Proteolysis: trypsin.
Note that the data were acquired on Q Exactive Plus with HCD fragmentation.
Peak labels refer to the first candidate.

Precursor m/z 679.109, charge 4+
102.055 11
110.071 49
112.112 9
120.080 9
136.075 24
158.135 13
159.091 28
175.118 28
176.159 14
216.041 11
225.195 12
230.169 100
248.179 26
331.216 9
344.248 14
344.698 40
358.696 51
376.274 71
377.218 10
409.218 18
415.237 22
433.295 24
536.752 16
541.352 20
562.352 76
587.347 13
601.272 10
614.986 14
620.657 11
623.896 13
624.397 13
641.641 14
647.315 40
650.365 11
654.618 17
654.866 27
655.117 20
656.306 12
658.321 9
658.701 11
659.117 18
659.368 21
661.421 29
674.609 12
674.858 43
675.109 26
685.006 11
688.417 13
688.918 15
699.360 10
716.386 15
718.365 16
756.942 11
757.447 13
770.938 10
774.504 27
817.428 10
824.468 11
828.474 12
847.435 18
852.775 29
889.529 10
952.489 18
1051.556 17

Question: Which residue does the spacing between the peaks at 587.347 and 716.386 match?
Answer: Gap: 129.039 | Match: glutamate (E) | Residue mass: 129.043

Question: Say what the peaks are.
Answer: y1+ = 376.274; y2+ = 562.352; y3+ = 661.421; y3++ = 331.216; y4+ = 774.504; y5+ = 889.529; y6++ = 623.896; y7++ = 688.417; y8++ = 756.942; b4+ = 587.347; b5+ = 716.386; b5++ = 358.696; b6++ = 415.237; b7++ = 536.752; b8++ = 601.272; b12+++ = 647.315; b13+++ = 685.006; b5-NH3+ = 699.360; precursor-H3PO4++++ = 654.618; precursor-H2O++++ = 674.609; precursor-NH3++++ = 674.858; immonium E = 102.055; immonium H = 110.071; immonium Y = 136.075; immonium W = 159.091; immonium Y(ph) = 216.041; whole tag = 230.169; y6++ isotope = 624.397; precursor-H3PO4++++ isotope = 654.866; precursor-H3PO4++++ 2nd isotope = 655.117; precursor-NH3++++ isotope = 675.109; y7++ isotope = 688.918; y8++ isotope = 757.447

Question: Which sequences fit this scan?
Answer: (tmt)-RGSGELY(ph)EHEK(tmt)DLVWK(tmt)
P(correct): 99%